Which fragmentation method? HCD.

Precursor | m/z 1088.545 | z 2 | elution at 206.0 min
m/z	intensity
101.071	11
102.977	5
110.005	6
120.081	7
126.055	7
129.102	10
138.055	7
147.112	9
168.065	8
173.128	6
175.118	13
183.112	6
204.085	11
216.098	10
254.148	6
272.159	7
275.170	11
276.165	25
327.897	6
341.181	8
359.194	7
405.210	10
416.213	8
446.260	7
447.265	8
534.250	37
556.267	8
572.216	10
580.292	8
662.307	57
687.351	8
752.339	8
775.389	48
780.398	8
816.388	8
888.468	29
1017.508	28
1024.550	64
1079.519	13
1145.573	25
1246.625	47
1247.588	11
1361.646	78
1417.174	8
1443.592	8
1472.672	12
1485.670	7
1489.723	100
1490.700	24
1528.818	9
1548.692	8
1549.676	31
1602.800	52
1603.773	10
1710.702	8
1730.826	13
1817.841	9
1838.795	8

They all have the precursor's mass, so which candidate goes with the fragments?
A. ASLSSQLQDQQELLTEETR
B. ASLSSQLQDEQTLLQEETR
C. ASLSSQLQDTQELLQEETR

ASLSSQLQDTQELLQEETR, choice C. Tally of matched b and y ions: 11 for A, 14 for B and 16 for C.

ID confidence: secure
Explained peaks: 175.118 is y1, 276.165 is y2, 405.210 is y3, 534.250 is y4, 662.307 is y5, 775.389 is y6, 888.468 is y7, 1017.508 is y8, 1145.573 is y9, 1246.625 is y10, 1361.646 is y11, 1489.723 is y12, 1602.800 is y13, 1730.826 is y14, 272.159 is b3, 359.194 is b4, 1472.672 is y12-17, 254.148 is b3-18, 341.181 is b4-18, 556.267 is b6-18, 1079.519 is parent-18^2, 216.098 is int. SQ, 416.213 is int. LSSQ, 101.071 is immonium Q